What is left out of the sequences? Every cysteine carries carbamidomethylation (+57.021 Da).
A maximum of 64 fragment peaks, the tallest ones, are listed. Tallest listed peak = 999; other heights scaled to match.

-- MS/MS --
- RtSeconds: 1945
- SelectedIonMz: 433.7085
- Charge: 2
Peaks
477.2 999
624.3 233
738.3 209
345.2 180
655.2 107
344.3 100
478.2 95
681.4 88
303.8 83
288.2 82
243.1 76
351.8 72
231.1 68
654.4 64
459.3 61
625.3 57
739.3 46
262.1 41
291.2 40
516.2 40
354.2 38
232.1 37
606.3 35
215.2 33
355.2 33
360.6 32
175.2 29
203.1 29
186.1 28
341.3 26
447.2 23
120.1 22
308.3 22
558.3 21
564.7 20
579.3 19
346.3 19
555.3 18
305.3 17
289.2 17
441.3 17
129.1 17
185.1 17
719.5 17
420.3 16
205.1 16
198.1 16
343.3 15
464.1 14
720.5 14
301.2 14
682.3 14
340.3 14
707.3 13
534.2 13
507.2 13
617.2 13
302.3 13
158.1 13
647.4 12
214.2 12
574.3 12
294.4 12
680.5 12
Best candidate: GAGGFGSTGR
Probability: 99%
Chemical formula: C35H55N13O13; Theoretical neutral mass: 865.4042 Da; Explained intensity: 61%; Backbone bonds with an ion: 7 of 9; Source protein: Deoxyuridine 5'-triphosphate nucleotidohydrolase (dut, P61906); Residues: 139-148; Species: Bdellovibrio bacteriovorus; Neutral mass: 865.402 Da; Order taken from the database: G1-A2, S7-T8
Fragment assignments: y1 (175.2) | y2 (232.1) | y5 (477.2) | y6 (624.3) | y7 (681.4) | y7 2+ (341.3) | y8 (738.3) | b3 (186.1) | b4 (243.1) | b6 (447.2) | y5-H2O (459.3) | y6-H2O (606.3) | y6-H2O 2+ (303.8) | b7-H2O (516.2) | imm. F (120.1) | y5 13C (478.2) | y6 13C (625.3) | y7 13C (682.3) | y8 13C (739.3)

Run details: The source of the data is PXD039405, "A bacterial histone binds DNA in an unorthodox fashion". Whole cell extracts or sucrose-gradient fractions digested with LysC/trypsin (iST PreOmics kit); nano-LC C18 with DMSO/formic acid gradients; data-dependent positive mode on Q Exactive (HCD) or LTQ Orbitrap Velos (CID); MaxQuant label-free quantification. Sample details: organism: Bdellovibrio bacteriovorus; material: cells; extract: sucrose gradient top fraction (soluble cytosolic proteins); method: LTQ Orbitrap Velos, CID, 120 min stepped gradient. The digestion used trypsin. Ion dissociation was performed by CID. MS2 resolution: low (0.5 m/z tolerance).